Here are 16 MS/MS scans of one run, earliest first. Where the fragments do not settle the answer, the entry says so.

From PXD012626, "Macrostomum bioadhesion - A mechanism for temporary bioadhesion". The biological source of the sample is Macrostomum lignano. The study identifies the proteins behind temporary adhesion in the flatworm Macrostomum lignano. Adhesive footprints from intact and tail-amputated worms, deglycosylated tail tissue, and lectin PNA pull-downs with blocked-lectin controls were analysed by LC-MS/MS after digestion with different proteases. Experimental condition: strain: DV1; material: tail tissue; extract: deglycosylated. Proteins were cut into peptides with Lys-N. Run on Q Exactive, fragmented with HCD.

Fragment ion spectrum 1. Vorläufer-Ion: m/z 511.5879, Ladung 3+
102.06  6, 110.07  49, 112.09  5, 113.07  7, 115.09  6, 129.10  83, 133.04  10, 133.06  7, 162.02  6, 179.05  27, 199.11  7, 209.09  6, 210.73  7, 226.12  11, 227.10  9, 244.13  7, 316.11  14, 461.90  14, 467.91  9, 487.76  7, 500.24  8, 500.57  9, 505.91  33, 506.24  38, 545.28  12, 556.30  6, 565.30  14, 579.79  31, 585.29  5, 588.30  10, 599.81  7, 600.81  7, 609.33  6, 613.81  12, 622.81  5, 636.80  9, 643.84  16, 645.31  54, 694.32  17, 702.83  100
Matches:
#1 KDC[Carbamidomethyl]SSRTLIRHC[Carbamidomethyl] | 0.99
Theoretical neutral mass: 1531.7348 Da; Observed mass: 1531.742 Da
Matched peaks: {"110.07": "H immonium", "112.09": "R-NH3 immonium", "133.04": "C(cam) immonium", "179.05": "y1", "226.12": "b2-H2O", "227.10": "b2-NH3", "244.13": "b2", "316.11": "y2", "505.91": "precursor-NH3³⁺", "506.24": "precursor-NH3³⁺ 13C", "556.30": "y9-H2O²⁺", "565.30": "y9²⁺", "585.29": "y4", "600.81": "b10-NH3²⁺", "609.33": "b10²⁺", "636.80": "y10-NH3²⁺", "645.31": "y10²⁺", "694.32": "y11-NH3²⁺", "702.83": "y11²⁺"}

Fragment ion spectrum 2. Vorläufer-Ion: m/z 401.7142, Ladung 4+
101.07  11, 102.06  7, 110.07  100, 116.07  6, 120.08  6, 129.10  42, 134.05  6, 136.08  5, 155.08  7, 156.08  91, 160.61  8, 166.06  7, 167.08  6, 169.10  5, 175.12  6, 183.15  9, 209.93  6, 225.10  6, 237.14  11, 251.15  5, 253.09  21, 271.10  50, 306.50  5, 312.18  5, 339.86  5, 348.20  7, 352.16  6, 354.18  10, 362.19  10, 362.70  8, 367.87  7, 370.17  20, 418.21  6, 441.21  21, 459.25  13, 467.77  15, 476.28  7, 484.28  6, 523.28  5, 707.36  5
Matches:
#1 KVHLDRANQTAVDH | 0.90
Theoretical neutral mass: 1602.8227 Da; Observed mass: 1602.828 Da
Matched peaks: {"101.07": "Q immonium", "110.07": "H immonium", "156.08": "y1", "237.14": "int VH", "251.15": "int HL", "253.09": "y2-H2O", "271.10": "y2", "312.18": "b8³⁺", "348.20": "b3-NH3", "352.16": "y3-H2O", "370.17": "y3", "441.21": "y4", "459.25": "b8-NH3²⁺", "467.77": "b8²⁺", "523.28": "b9-NH3²⁺"}

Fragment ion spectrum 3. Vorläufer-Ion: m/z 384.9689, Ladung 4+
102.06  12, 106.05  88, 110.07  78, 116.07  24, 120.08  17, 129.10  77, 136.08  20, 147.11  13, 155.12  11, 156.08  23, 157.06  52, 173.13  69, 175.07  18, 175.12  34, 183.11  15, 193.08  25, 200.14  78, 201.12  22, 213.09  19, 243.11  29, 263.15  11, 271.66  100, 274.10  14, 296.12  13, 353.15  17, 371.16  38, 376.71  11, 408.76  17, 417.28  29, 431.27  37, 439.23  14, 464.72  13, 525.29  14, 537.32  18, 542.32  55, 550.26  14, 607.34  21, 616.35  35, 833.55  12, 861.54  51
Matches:
#1 KVLRQVHPDTGISS | 0.90
Theoretical neutral mass: 1535.8420 Da; Observed mass: 1535.846 Da
Matched peaks: {"106.05": "y1", "110.07": "H immonium", "175.07": "y2-H2O", "193.08": "y2", "274.10": "int DTG", "371.16": "int PDTG", "431.27": "b7²⁺", "537.32": "b9²⁺", "607.34": "b11-H2O²⁺", "616.35": "b11²⁺", "833.55": "a7", "861.54": "b7"}

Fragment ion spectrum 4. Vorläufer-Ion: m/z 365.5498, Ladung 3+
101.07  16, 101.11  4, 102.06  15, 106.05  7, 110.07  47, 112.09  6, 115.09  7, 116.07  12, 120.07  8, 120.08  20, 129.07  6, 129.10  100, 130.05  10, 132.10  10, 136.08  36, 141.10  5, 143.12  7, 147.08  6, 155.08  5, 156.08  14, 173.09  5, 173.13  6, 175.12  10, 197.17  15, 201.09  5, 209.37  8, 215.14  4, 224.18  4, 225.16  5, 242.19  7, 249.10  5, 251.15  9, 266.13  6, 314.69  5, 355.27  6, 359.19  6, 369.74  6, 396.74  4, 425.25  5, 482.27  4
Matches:
#1 KLLTQHQNL | 0.80
Observed mass: 1093.628 Da
Matched peaks: {"101.07": "Q immonium", "101.11": "a1", "110.07": "H immonium", "132.10": "y1", "224.18": "b2-H2O", "225.16": "b2-NH3", "242.19": "b2", "355.27": "b3", "425.25": "b7²⁺", "482.27": "b8²⁺"}

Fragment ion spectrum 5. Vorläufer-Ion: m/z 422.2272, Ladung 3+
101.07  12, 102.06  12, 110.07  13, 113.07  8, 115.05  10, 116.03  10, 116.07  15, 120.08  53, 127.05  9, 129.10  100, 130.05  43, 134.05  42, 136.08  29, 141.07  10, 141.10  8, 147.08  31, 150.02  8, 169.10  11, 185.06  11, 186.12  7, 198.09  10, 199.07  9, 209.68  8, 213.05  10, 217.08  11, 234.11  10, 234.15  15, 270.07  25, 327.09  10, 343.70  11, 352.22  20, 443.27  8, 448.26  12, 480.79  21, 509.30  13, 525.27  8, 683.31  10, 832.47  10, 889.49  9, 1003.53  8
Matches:
#1 KGYVVRISGGND | 0.99
Theoretical neutral mass: 1263.6571 Da; Observed mass: 1263.660 Da
Matched peaks: {"116.03": "y1-H2O", "134.05": "y1", "136.08": "Y immonium", "169.10": "b2-NH3", "186.12": "b2", "343.70": "b6-NH3²⁺", "352.22": "b6²⁺", "443.27": "b8-H2O²⁺", "448.26": "b4", "480.79": "b9²⁺", "509.30": "b10²⁺"}

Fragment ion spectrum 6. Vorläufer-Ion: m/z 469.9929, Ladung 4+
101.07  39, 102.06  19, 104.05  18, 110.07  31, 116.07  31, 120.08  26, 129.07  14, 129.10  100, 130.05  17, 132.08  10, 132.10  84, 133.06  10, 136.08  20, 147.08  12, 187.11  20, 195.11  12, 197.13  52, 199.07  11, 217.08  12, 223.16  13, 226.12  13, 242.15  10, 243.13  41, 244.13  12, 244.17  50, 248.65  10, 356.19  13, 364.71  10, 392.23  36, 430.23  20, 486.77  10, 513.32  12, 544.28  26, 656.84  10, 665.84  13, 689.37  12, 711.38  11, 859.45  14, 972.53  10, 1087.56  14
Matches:
#1 KIRDQSMIDKDSEAQL | 0.90
Theoretical neutral mass: 1875.9360 Da; Observed mass: 1875.942 Da
Matched peaks: {"101.07": "Q immonium", "102.06": "E immonium", "104.05": "M immonium", "132.10": "y1", "242.15": "y2-H2O", "243.13": "y2-NH3", "248.65": "b4-NH3²⁺", "356.19": "b6-NH3²⁺", "364.71": "b6²⁺", "430.23": "b7²⁺", "486.77": "b8²⁺", "513.32": "b4", "544.28": "b9²⁺", "656.84": "b11-H2O²⁺", "665.84": "b11²⁺", "711.38": "b6-NH3", "859.45": "b7", "972.53": "b8", "1087.56": "b9"}

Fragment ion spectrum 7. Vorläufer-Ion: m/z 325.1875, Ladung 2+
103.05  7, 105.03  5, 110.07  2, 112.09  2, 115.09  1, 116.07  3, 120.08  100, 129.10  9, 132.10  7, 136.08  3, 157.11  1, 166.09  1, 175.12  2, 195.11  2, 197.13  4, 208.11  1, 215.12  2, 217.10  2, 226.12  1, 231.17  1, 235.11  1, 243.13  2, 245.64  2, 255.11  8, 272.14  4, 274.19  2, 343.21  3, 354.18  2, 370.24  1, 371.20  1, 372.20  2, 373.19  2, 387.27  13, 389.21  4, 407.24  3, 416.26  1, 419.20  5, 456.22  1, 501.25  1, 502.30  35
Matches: no confident match
Observed mass: 648.360 Da

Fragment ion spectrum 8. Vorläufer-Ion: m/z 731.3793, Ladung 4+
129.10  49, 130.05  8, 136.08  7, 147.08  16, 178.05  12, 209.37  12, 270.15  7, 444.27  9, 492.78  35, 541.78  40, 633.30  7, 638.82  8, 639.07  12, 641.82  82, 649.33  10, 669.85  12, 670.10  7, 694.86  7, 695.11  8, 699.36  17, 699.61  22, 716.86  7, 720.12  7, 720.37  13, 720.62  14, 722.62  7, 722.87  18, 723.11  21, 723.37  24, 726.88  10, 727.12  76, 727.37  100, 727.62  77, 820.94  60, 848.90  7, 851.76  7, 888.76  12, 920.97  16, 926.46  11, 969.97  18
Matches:
#1 KLESRVRDLEGELDAEQRRHQETQ | 0.60
Observed mass: 2921.488 Da
Matched peaks: {"130.05": "y1-NH3", "147.08": "y1", "492.78": "b8²⁺", "541.78": "y8²⁺", "633.30": "y10-NH3²⁺", "638.82": "y21⁴⁺", "639.07": "y21⁴⁺ 13C", "641.82": "y10²⁺", "726.88": "precursor-H2O⁴⁺", "727.12": "precursor-NH3⁴⁺", "727.37": "precursor-NH3⁴⁺ 13C", "727.62": "precursor-NH3⁴⁺ 13C2", "820.94": "b14²⁺", "848.90": "y14²⁺", "920.97": "b16²⁺", "969.97": "y16²⁺"}

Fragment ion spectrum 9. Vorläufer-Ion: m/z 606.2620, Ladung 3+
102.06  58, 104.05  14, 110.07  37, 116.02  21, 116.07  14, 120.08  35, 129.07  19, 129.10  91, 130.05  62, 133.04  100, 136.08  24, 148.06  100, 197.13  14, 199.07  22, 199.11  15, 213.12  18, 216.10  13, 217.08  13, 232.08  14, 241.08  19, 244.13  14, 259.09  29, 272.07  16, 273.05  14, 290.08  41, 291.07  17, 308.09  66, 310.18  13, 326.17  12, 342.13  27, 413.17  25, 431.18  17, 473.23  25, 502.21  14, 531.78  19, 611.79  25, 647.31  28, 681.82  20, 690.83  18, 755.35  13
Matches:
#1 KDSSMRPFLC[Carbamidomethyl]ASEC[Carbamidomethyl]E | 0.99
Theoretical neutral mass: 1815.7590 Da; Observed mass: 1815.764 Da
Matched peaks: {"102.06": "E immonium", "104.05": "M immonium", "120.08": "F immonium", "130.05": "y1-H2O", "133.04": "C(cam) immonium", "148.06": "y1", "244.13": "b2", "290.08": "y2-H2O", "308.09": "y2", "531.78": "b9²⁺", "611.79": "b10²⁺", "647.31": "b11²⁺", "681.82": "b12-H2O²⁺", "690.83": "b12²⁺", "755.35": "b13²⁺"}

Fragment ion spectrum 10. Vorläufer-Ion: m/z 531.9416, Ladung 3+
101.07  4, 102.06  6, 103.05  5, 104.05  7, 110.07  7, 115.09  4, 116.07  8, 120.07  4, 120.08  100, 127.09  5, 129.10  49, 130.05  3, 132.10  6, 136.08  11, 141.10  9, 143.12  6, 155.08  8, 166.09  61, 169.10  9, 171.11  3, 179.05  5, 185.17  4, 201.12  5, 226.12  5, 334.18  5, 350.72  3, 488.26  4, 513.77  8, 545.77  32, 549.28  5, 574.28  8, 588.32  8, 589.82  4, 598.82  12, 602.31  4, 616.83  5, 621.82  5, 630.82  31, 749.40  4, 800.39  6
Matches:
#1 KGQGRISTM[Oxidation]DLGPAF | 0.90
Theoretical neutral mass: 1592.7981 Da; Observed mass: 1592.803 Da
Matched peaks: {"101.07": "Q immonium", "104.05": "M immonium", "120.08": "F immonium", "127.09": "int GP-CO", "143.12": "int LG-CO", "155.08": "int GP", "166.09": "y1", "169.10": "b2-NH3", "171.11": "int LG", "201.12": "int IS", "226.12": "int GPA", "334.18": "y3", "488.26": "b9²⁺", "545.77": "b10²⁺", "602.31": "b11²⁺", "621.82": "b12-H2O²⁺", "630.82": "b12²⁺"}

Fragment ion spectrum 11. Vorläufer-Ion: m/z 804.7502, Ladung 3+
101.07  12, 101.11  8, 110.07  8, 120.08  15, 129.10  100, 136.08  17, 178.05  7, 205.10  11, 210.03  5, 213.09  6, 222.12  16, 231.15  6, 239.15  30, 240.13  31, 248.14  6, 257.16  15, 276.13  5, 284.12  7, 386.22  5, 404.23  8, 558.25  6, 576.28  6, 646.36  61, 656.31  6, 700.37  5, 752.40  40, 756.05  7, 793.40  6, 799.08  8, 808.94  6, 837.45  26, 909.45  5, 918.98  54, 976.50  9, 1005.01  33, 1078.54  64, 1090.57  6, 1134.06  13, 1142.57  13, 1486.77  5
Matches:
#1 KQFGDYGLPDALGYAVGRSRLE | 0.90
Theoretical neutral mass: 2411.2234 Da; Observed mass: 2411.229 Da
Matched peaks: {"101.07": "Q immonium", "101.11": "a1", "120.08": "F immonium", "136.08": "Y immonium", "205.10": "int FG", "213.09": "int PD", "222.12": "b4-H2O²⁺", "239.15": "b2-H2O", "240.13": "b2-NH3", "248.14": "int QF-CO", "257.16": "b2", "276.13": "int QF", "284.12": "int PDA", "386.22": "b3-H2O", "404.23": "b3", "576.28": "b5", "646.36": "y12²⁺", "700.37": "y6-NH3", "752.40": "y14²⁺", "799.08": "precursor-NH3³⁺", "808.94": "y15²⁺", "837.45": "y16²⁺", "909.45": "b8", "918.98": "y17²⁺", "976.50": "y18²⁺", "1005.01": "y19²⁺", "1078.54": "y20²⁺", "1090.57": "y10-NH3", "1134.06": "y21-NH3²⁺", "1142.57": "y21²⁺", "1486.77": "y14-NH3"}

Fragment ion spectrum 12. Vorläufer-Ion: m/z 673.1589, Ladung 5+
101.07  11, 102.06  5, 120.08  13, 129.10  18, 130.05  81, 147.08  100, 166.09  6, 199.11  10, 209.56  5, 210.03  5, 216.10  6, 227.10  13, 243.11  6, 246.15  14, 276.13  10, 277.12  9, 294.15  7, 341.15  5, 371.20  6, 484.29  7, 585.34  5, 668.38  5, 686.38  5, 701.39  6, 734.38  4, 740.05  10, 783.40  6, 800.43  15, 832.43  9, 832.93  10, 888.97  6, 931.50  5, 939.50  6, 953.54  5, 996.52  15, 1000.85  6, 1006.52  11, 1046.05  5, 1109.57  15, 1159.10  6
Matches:
#1 KNQLTTNPENTIFDVKRIIGRNYADDVVQ | 0.90
Theoretical neutral mass: 3360.7426 Da; Observed mass: 3360.758 Da
Matched peaks: {"101.07": "Q immonium", "102.06": "E immonium", "120.08": "F immonium", "130.05": "y1-NH3", "147.08": "y1", "199.11": "int PE-CO", "216.10": "int TN", "227.10": "int PE", "243.11": "int NQ", "246.15": "y2", "341.15": "int NPE", "371.20": "b3", "484.29": "b4", "585.34": "b5", "668.38": "b6-H2O", "686.38": "b6", "783.40": "b7-NH3", "800.43": "b7", "1006.52": "b26³⁺"}

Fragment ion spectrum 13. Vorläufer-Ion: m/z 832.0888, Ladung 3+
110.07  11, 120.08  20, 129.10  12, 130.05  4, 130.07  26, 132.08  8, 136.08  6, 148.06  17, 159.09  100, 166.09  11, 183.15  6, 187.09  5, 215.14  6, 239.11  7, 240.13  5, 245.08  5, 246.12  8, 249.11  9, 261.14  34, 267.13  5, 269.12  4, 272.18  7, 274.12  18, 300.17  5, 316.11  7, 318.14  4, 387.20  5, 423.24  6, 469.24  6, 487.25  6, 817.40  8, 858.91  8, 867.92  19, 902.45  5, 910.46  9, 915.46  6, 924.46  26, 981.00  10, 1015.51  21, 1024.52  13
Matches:
#1 KEQTPIEYSGGRTADTIISWLE | 0.90
Theoretical neutral mass: 2493.2387 Da; Observed mass: 2493.245 Da
Matched peaks: {"130.05": "y1-H2O", "136.08": "Y immonium", "148.06": "y1", "159.09": "W immonium", "215.14": "int TI", "240.13": "b2-H2O", "246.12": "int SW-CO", "261.14": "y2", "272.18": "int WL-CO", "274.12": "int SW", "300.17": "int WL", "387.20": "int ISW", "469.24": "b4-H2O", "487.25": "b4", "817.40": "b15²⁺", "858.91": "b16-H2O²⁺", "867.92": "b16²⁺", "915.46": "b17-H2O²⁺", "924.46": "b17²⁺", "981.00": "b18²⁺", "1015.51": "b19-H2O²⁺", "1024.52": "b19²⁺"}

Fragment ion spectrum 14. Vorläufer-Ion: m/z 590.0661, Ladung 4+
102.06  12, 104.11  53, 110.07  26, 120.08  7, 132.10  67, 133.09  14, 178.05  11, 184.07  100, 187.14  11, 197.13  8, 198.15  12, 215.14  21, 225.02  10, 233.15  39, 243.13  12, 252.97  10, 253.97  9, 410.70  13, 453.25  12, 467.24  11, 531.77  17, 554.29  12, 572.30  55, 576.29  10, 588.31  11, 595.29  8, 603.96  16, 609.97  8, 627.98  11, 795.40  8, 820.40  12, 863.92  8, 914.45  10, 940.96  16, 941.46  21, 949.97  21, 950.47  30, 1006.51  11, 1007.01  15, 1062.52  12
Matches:
#1 KRYNEELELEDAVHTAILTL | 0.99
Theoretical neutral mass: 2356.2274 Da; Observed mass: 2356.235 Da
Matched peaks: {"102.06": "E immonium", "110.07": "H immonium", "132.10": "y1", "215.14": "y2-H2O", "233.15": "y2", "243.13": "int EL", "410.70": "b6²⁺", "467.24": "b7²⁺", "531.77": "b8²⁺", "576.29": "b14³⁺", "588.31": "b9²⁺", "609.97": "b15³⁺", "795.40": "b13²⁺", "820.40": "b6", "863.92": "b14²⁺", "914.45": "b15²⁺", "940.96": "b16-H2O²⁺", "941.46": "b16-NH3²⁺", "949.97": "b16²⁺", "950.47": "b16²⁺ 13C", "1006.51": "b17²⁺", "1007.01": "b17²⁺ 13C", "1062.52": "b8"}

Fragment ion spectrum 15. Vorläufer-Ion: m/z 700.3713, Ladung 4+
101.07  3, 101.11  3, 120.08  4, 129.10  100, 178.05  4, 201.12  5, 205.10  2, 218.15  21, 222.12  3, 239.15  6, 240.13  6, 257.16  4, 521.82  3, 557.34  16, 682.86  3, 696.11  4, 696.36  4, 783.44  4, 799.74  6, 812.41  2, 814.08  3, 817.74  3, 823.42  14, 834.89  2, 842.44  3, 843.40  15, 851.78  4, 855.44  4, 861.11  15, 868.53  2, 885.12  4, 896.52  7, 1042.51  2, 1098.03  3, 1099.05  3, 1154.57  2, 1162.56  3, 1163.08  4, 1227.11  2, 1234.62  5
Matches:
#1 KQQTEDEIAELERDIRALEEAIKA | 0.60
Observed mass: 2797.456 Da
Matched peaks: {"101.07": "Q immonium", "101.11": "a1", "201.12": "y2-NH3", "218.15": "y2", "239.15": "b2-H2O", "240.13": "b2-NH3", "257.16": "b2", "557.34": "y10²⁺", "696.11": "precursor-NH3⁴⁺", "696.36": "precursor-NH3⁴⁺ 13C", "799.74": "b20³⁺", "823.42": "b21³⁺", "834.89": "b14-NH3²⁺", "843.40": "b14²⁺", "861.11": "b22³⁺", "1234.62": "b21²⁺"}

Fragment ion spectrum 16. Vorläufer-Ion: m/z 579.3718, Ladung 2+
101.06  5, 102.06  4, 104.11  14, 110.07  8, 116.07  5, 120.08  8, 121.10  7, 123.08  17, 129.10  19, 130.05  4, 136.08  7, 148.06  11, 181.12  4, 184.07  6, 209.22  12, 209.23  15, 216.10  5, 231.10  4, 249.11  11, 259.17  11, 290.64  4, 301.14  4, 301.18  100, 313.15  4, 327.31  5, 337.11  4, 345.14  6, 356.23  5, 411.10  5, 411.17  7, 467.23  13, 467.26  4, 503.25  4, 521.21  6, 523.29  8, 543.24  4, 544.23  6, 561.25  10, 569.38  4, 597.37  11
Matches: unknown
Observed mass: 1156.729 Da